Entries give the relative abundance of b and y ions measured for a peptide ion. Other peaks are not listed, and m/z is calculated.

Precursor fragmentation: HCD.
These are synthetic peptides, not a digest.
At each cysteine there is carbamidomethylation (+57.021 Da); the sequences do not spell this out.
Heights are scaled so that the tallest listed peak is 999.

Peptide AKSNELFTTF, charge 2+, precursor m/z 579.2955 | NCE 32
[166.086,999] (y1+)
[200.139,180] (b2+)
[267.134,809] (y2+)
[287.171,20] (b3+)
[368.182,70] (y3+)
[446.232,30] (b8++)
[515.250,20] (y4+)
[530.257,170] (b5+)
[643.341,370] (b6+)
[790.409,310] (b7+)
[891.457,170] (b8+)
[992.505,130] (b9+)

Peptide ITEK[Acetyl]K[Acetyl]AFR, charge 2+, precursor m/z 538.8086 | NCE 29
[175.119,150] (y1+)
[215.139,250] (b2+)
[322.187,210] (y2+)
[367.221,130] (y5++)
[393.224,300] (y3+)
[431.743,100] (y6++)
[482.267,460] (y7++)
[514.287,30] (b4+)
[563.330,420] (y4+)
[684.393,20] (b5+)
[733.436,490] (y5+)
[755.430,20] (b6+)
[862.478,999] (y6+)
[963.526,699] (y7+)

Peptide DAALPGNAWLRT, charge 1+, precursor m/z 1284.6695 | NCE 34
[187.071,40] (b2+)
[258.108,190] (b3+)
[276.167,50] (y2+)
[371.193,60] (b4+)
[389.251,50] (y3+)
[525.267,20] (b6+)
[575.330,60] (y4+)
[646.367,60] (y5+)
[710.347,120] (b8+)
[760.410,20] (y6+)
[896.426,40] (b9+)
[914.484,140] (y8+)
[1009.510,20] (b10+)
[1027.568,40] (y9+)
[1098.605,40] (y10+)
[1165.611,160] (b11+)
[1169.643,999] (y11+)

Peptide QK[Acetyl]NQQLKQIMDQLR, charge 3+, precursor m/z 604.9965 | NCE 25
[175.119,60] (y1+)
[288.203,30] (y2+)
[299.171,130] (b2+)
[331.668,80] (y5++)
[388.210,60] (y6++)
[413.214,20] (b3+)
[416.262,200] (y3+)
[452.239,20] (y7++)
[455.759,110] (b7++)
[516.287,390] (y8++)
[519.788,160] (b8++)
[531.289,340] (y4+)
[541.273,30] (b4+)
[572.829,210] (y9++)
[576.330,100] (b9++)
[636.858,230] (y10++)
[662.329,969] (y5+)
[669.331,30] (b5+)
[699.364,30] (b11++)
[700.888,140] (y11++)
[757.909,999] (y12++)
[775.413,440] (y6+)
[782.416,110] (b6+)
[842.962,160] (y13++)
[903.472,430] (y7+)
[910.510,30] (b7+)

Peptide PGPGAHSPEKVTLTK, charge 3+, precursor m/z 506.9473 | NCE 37
[147.113,829] (y1+)
[155.081,989] (b2+)
[248.160,999] (y2+)
[259.130,609] (b6++)
[302.646,180] (b7++)
[309.156,120] (b4+)
[345.231,30] (y6++)
[351.172,20] (b8++)
[361.245,320] (y3+)
[380.193,629] (b5+)
[458.279,350] (y8++)
[462.292,579] (y4+)
[479.741,80] (b10++)
[501.795,120] (y9++)
[517.252,270] (b6+)
[529.275,110] (b11++)
[561.361,340] (y5+)
[570.325,250] (y10++)
[579.799,30] (b12++)
[604.284,200] (b7+)
[605.843,90] (y11++)
[634.354,260] (y12++)
[682.880,410] (y13++)
[689.456,370] (y6+)
[711.391,709] (y14++)
[818.498,220] (y7+)
[830.379,90] (b9+)
[915.551,919] (y8+)
[1002.583,460] (y9+)
[1139.642,100] (y10+)

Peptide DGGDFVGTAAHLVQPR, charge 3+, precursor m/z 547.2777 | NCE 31
[173.056,290] (b2+)
[175.119,50] (y1+)
[230.077,240] (b3+)
[272.172,130] (y2+)
[345.104,310] (b4+)
[375.224,190] (y6++)
[400.230,120] (y3+)
[410.743,90] (y7++)
[446.262,110] (y8++)
[492.173,90] (b5+)
[496.785,100] (y9++)
[499.299,220] (y4+)
[525.296,999] (y10++)
[574.830,549] (y11++)
[591.241,20] (b6+)
[612.383,210] (y5+)
[648.365,220] (y12++)
[705.878,80] (y13++)
[734.389,90] (y14++)
[749.442,180] (y6+)
[762.900,10] (y15++)
[820.479,80] (y7+)
[891.516,50] (y8+)
[992.564,10] (y9+)
[1049.585,70] (y10+)

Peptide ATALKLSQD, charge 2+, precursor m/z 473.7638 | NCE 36
[134.045,490] (y1+)
[173.092,999] (b2+)
[244.129,90] (b3+)
[262.103,200] (y2+)
[349.135,180] (y3+)
[357.213,180] (b4+)
[462.219,110] (y4+)
[590.314,519] (y5+)
[598.392,70] (b6+)
[685.424,60] (b7+)
[703.398,340] (y6+)
[774.436,330] (y7+)
[875.483,20] (y8+)

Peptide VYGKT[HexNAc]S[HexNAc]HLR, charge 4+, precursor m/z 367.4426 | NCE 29
[175.119,999] (y1+)
[263.139,819] (b2+)
[288.203,509] (y2+)
[320.160,130] (b3+)
[425.262,529] (y3+)
[448.255,869] (b4+)

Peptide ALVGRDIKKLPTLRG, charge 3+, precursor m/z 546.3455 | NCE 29
[185.128,89] (b2+)
[272.166,111] (y5++)
[392.756,89] (y7++)
[446.272,44] (y4+)
[456.803,44] (y8++)
[491.314,289] (b9++)
[513.345,200] (y9++)
[543.325,999] (y5+)
[547.856,843] (b10++)
[612.346,244] (b6+)
[656.409,289] (y6+)
[677.420,89] (y12++)
[725.430,44] (b7+)
[726.954,222] (y13++)
[784.504,133] (y7+)
[853.525,178] (b8+)
[981.620,44] (b9+)

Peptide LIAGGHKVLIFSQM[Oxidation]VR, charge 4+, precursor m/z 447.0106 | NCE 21
[175.119,154] (y1+)
[227.175,788] (b2+)
[274.187,230] (y2+)
[275.144,38] (y4++)
[298.213,38] (b3+)
[318.660,346] (y5++)
[334.887,38] (b10+++)
[383.910,135] (b11+++)
[388.742,403] (b8++)
[392.195,307] (y6++)
[412.920,58] (b12+++)
[421.223,653] (y3+)
[445.285,154] (b9++)
[496.610,58] (y13+++)
[501.827,192] (b10++)
[520.289,999] (y14+++)
[549.281,653] (y4+)
[557.984,211] (y15+++)
[575.361,135] (b11++)
[618.877,77] (b12++)
[636.313,960] (y5+)
[682.906,38] (b13++)
[756.424,38] (b14++)
[776.478,327] (b8+)
[783.382,327] (y6+)
[889.562,58] (b9+)

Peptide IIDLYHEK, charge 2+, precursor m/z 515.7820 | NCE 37
[147.113,40] (y1+)
[227.175,160] (b2+)
[276.155,140] (y2+)
[342.202,190] (b3+)
[402.698,10] (y6++)
[413.214,819] (y3+)
[576.278,320] (y4+)
[689.362,290] (y5+)
[804.389,999] (y6+)
[917.473,340] (y7+)

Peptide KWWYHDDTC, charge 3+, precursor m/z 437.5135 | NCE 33
[179.048,999] (y1+)
[280.096,26] (y2+)
[315.182,66] (b2+)
[401.195,66] (b5++)
[458.709,171] (b6++)
[501.261,53] (b3+)
[516.222,460] (b7++)
[566.746,79] (b8++)
[664.324,53] (b4+)
[801.383,26] (b5+)
[1031.437,13] (b7+)